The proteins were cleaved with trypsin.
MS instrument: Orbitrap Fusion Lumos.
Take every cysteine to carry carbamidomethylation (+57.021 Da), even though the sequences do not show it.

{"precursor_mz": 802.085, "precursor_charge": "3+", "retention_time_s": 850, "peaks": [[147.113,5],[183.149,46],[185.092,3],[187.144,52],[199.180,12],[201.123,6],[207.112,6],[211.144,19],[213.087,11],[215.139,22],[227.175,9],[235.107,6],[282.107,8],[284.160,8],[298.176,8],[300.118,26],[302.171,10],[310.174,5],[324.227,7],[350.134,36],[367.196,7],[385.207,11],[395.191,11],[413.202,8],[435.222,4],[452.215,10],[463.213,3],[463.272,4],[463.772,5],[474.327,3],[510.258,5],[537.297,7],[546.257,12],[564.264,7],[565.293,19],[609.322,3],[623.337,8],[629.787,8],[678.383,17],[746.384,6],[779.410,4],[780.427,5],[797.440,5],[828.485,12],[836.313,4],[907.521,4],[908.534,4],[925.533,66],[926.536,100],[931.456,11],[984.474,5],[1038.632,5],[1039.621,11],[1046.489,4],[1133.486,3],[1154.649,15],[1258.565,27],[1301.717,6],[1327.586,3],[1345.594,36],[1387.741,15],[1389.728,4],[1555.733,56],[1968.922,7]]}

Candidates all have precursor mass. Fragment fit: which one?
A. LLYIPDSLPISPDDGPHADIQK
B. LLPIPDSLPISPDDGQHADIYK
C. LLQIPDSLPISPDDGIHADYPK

B

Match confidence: 99%
Peak annotations: {"147.113": "y1", "310.174": "y2", "609.322": "y5", "746.384": "y6", "931.456": "y8", "1046.489": "y9", "1258.565": "y11", "629.787": "y11^2", "1345.594": "y12", "1555.733": "y14", "984.474": "y18^2", "227.175": "b2", "324.227": "b3", "1327.586": "y12-18", "199.180": "a2", "282.107": "internal-PDS-18", "298.176": "internal-SLP", "300.118": "internal-PDS", "413.202": "internal-IPDS", "510.258": "internal-PIPDS", "623.337": "internal-PIPDSL"}